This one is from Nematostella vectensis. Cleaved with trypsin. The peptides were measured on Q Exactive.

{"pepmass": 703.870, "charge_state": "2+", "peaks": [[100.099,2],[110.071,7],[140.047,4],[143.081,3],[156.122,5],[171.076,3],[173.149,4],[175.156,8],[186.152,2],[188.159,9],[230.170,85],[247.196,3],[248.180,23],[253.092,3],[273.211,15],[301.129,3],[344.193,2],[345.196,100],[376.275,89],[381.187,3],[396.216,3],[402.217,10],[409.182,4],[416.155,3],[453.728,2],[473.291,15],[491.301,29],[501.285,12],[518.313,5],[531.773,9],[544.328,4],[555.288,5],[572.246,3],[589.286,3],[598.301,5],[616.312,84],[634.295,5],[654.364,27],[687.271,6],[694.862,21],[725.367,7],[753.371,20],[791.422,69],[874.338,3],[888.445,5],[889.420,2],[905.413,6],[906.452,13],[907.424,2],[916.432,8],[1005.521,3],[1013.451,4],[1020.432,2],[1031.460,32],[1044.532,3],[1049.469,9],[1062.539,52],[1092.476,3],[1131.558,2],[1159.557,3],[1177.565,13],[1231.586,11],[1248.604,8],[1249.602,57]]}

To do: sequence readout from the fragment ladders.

The neutral mass of the precursor (m/z 703.870, 2+) is 1405.725 Da.

y series, C-terminal residue first, counted from water plus a proton (19.018):
y1 376.275: +357.257 = K(+229.16)
y2 491.301: +115.026 = D
y3 654.364: +163.063 = Y
y4 791.422: +137.058 = H
y5 906.452: +115.030 = D
y6 1005.521: +99.069 = V
y7 1062.539: +57.018 = G
Delta (MH+ - last y): 344.19 = a gap consistent with D, after taking off the terminal +229.16

b series from the N-terminal end, starting value H+ (1.007):
b1 345.196: +344.189 = a gap consistent with D, after taking off the terminal +229.16
b2 402.217: +57.021 = G
b3 501.285: +99.068 = V
b4 616.312: +115.027 = D
b5 753.371: +137.059 = H
b6 916.432: +163.061 = Y
b7 1031.460: +115.028 = D
The last b ion falls 357.26 short of MH+ minus water, which corresponds to K(+229.16)

From these steps alone: [gap 344.189]GVDHYDK[TMT6plex].

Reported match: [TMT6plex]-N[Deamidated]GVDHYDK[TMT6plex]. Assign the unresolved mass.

The gap of 344.189 is [TMT6plex]-N[Deamidated], calculated 344.190.
Peptide mass: 1405.724 Da (calculated).

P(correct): 99%
Explained peaks: 110.071 is imm H | 230.170 is cleaved tag | 253.092 is int DH | 301.129 is int HY | 345.196 is b_1 | 376.275 is y_1 | 396.216 is y_4++ | 402.217 is b_2 | 409.182 is int GVDH | 416.155 is int DHY | 453.728 is y_5++ | 473.291 is a_3 | 491.301 is y_2 | 501.285 is b_3 | 531.773 is y_7++ | 598.301 is b_4-H2O | 616.312 is b_4 | 654.364 is y_3 | 694.862 is prec-H2O++ | 753.371 is b_5 | 791.422 is y_4 | 888.445 is y_5-H2O | 889.420 is y_5-NH3 | 906.452 is y_5 | 916.432 is b_6 | 1005.521 is y_6 | 1013.451 is b_7-H2O | 1031.460 is b_7 | 1044.532 is y_7-H2O | 1062.539 is y_7